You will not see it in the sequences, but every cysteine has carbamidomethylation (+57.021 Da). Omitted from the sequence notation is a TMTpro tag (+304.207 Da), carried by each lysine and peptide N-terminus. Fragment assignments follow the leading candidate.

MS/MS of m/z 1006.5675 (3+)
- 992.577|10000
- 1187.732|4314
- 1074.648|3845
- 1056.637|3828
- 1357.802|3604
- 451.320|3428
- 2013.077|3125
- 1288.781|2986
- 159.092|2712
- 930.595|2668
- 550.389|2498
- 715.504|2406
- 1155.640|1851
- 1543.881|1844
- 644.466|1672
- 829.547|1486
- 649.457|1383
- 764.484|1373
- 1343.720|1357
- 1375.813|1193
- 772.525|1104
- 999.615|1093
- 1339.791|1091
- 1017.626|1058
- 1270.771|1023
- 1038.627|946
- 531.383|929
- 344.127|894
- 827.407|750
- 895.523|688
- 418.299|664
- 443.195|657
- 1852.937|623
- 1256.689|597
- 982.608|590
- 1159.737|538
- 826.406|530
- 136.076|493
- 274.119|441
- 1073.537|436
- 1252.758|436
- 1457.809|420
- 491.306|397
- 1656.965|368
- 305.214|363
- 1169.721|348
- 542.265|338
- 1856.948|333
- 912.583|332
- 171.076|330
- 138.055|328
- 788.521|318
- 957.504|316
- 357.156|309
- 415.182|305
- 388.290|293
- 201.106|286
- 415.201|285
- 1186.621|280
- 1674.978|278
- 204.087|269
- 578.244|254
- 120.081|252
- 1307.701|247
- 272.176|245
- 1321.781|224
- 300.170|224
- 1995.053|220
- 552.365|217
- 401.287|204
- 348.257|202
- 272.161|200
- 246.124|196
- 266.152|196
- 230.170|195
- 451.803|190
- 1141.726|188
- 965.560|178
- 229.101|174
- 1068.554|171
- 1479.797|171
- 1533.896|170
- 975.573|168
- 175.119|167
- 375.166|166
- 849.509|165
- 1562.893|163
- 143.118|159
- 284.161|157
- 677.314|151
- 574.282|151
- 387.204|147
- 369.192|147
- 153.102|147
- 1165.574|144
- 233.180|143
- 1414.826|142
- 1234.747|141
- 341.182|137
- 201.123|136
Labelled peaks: y1 +K 451.320 | y2 +V 550.389 | y3 +V 649.457 | y4 +D 764.484 | y5 +M 895.523 | y6 +P 992.577 | y7 +Y 1155.640 | y8 +T 1256.689 | y9 +S 1343.720 | b1 +L 418.299 | b2 +L 531.383 | b3 +L 644.466 | b4 +A 715.504 | b5 +G 772.525 | b6 +G 829.547 | b7 +T 930.595 | b8 +S 1017.626 | b9 +G 1074.648 | b10 +I 1187.732 | b11 +T 1288.781 | b12 +S 1375.813 | b14 +WL 1674.978 | b7-H2O 912.583 | b8-H2O 999.615 | b9-H2O 1056.637 | b10-H2O 1169.721 | b11-H2O 1270.771 | b12-H2O 1357.802 | b13-H2O 1543.881 | b14-H2O 1656.965 | a10 1159.737 | int(PM-CO) 201.106 | int(LS) 201.123 | int(PM) 229.101 | int(SW-CO) 246.124 | int(GIT) 272.161 | int(WL-CO) 272.176 | int(SW) 274.119 | int(WL) 300.170 | int(PMD) 344.127 | int(TSW-H2O) 357.156 | int(SWL-H2O) 369.192 | int(TSW) 375.166 | int(SWL) 387.204 | int(PMDV) 443.195 | int(PMDVV) 542.265 | Y immonium 136.076 | W immonium 159.092 | cleaved tag 305.214
Best candidate: LLLAGGTSGITSWLSTYPMDVVK [0.99]
Elemental formula: C126[13C]14H227N27[15N]4O39S; From protein: Mitochondrial basic amino acids transporter (Slc25a29, Q5HZE0); Taxon: Rattus norvegicus

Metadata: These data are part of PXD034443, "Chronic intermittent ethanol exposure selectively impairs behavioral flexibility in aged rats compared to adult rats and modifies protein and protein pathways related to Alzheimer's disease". Derived from Rattus norvegicus. Sample conditions: material: hippocampus; time: aged (70 weeks old at start); tmt mix: ethanol gavage and water gavage rats; fraction: 2. The protease used was trypsin. The measurements were made on Q Exactive HF.